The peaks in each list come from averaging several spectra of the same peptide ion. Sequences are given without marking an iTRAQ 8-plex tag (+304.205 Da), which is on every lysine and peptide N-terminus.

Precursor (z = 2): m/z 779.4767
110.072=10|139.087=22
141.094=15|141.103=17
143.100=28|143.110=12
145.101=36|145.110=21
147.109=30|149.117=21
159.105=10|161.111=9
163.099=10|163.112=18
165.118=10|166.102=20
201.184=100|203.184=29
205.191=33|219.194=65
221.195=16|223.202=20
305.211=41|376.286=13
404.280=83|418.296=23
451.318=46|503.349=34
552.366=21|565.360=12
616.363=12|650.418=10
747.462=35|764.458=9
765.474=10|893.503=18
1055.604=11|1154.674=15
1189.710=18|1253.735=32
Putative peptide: VVFNEITK
Conf.: 0.99
PTMs: only the fixed ones; Protein: DNA topoisomerase 1 (topA, P06612); Residues: 137-144; Organism: Escherichia coli; Residues whose order the peaks leave open: none
Peak assignments: 305.211 whole tag, 376.286 a1, 404.280 b1, 451.318 y1, 503.349 b2, 552.366 y2, 650.418 b3, 764.458 b4, 893.503 b5, 1055.604 y6, 1154.674 y7

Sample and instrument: Sample source (organism): Escherichia coli. Fragmentation = HCD.